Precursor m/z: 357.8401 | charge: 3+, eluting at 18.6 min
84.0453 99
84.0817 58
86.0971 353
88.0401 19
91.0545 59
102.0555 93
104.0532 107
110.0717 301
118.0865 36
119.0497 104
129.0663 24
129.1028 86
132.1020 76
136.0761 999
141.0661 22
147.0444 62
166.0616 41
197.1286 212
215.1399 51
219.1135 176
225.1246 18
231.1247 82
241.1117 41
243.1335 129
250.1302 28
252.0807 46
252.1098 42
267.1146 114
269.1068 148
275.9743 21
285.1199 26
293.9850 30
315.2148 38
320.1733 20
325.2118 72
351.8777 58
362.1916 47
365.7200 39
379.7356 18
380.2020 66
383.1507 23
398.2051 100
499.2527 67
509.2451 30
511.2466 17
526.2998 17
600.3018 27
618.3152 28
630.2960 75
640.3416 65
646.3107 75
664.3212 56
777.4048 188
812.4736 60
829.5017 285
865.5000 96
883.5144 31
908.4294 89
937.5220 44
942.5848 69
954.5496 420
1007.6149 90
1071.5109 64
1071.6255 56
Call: YMHNKHEL
Probability: 99%
Modifications: none | Elemental formula: C47H70N14O13S | Error: +1.6 ppm | Share of listed intensity explained: 51% | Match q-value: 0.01 | Taxon: Homo sapiens | Stretches of unproven order: Y1-M2, H6-E7
Fragment assignments:
- E-H2O immonium, 84.05
- K-NH3 immonium, 84.08
- L/I immonium, 86.10
- E immonium, 102.06
- M immonium, 104.05
- H immonium, 110.07
- y1, 132.10
- Y immonium, 136.08
- int(MH-CO), 241.11
- y2-H2O, 243.13
- int(HN), 252.11
- a2, 267.11
- int(MH), 269.11
- y6-H2O²⁺, 380.20
- int(MHN), 383.15
- y3, 398.21
- int(NKHE), 509.25
- int(MHNK), 511.25
- y4, 526.30
- y5, 640.34
- y6, 777.40
- precursor, 1071.51

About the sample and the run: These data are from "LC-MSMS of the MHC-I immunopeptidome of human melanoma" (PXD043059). Organism: Homo sapiens. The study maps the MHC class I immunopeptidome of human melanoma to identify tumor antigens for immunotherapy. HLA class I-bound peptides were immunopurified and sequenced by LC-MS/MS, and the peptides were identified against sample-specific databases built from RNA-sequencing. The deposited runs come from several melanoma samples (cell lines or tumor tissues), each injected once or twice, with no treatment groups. Sample details: extract: MHC class I immunoprecipitated peptides. These are peptides measured without any protease digest. Note that the instrument was orbitrap.